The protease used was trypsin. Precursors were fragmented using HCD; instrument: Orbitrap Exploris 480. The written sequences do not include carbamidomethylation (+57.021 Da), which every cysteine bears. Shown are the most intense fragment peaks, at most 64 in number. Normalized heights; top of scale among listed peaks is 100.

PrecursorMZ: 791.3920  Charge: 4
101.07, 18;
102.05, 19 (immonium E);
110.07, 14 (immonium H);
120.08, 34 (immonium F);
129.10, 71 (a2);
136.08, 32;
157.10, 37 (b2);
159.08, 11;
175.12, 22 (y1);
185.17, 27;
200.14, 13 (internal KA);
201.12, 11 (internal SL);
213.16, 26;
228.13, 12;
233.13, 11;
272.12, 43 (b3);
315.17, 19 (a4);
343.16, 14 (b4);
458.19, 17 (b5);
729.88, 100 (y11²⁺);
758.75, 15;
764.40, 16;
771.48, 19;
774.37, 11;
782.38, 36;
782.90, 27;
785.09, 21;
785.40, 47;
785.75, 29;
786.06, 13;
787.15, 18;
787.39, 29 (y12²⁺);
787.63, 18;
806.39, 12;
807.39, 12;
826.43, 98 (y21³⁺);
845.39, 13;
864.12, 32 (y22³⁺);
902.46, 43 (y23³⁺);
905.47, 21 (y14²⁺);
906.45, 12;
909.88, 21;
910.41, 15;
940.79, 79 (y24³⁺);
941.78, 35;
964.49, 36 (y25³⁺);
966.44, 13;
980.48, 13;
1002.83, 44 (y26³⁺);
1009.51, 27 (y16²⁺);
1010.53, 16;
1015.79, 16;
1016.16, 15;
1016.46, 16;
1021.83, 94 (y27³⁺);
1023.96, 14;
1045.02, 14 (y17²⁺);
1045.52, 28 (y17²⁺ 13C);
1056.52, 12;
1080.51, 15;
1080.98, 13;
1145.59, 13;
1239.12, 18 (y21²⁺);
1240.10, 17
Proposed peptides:
1) VGDADDITSSLAHAHVDWRETDKAHIFR: 0.90
Modified residues: none
Calculated mass: 3161.5279 Da
Backbone bonds with an ion: 13 of 27